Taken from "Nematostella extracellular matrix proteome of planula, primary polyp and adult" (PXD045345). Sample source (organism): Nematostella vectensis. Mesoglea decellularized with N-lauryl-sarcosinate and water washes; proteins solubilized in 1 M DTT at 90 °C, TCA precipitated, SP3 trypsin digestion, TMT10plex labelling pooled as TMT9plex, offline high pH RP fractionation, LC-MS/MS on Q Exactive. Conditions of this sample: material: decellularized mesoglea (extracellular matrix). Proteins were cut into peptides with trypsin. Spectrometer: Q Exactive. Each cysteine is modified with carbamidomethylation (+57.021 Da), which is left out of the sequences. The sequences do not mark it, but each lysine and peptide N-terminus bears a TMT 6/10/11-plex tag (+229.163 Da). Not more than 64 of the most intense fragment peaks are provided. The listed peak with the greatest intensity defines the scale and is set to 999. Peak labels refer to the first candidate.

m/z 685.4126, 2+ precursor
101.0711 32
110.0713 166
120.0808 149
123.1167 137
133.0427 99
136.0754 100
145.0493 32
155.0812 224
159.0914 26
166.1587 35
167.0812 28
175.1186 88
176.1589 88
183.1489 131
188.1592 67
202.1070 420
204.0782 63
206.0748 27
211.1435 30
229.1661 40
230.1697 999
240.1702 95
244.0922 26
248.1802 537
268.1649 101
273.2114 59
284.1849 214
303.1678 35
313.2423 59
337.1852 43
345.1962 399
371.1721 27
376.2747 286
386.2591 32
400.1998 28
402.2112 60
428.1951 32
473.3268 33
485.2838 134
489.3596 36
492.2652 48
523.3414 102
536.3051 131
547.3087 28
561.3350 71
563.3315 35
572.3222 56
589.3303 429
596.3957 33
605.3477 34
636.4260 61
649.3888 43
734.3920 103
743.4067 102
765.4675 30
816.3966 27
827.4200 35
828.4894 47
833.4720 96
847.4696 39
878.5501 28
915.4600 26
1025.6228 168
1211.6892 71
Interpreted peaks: {"230.17": "tag ion", "345.20": "b1", "376.27": "y1", "1025.62": "y6", "120.08": "imm. F", "734.39": "b4", "523.34": "y2", "636.43": "y3", "492.27": "b2", "847.47": "b5", "605.35": "b3", "765.47": "y4", "878.55": "y5"}
Match: DFLEIFK
P(correct): 0.55
Could also be: DFLELFK 0.40
Leucine and isoleucine cannot be told apart here.
Neutral mass: 1368.811 Da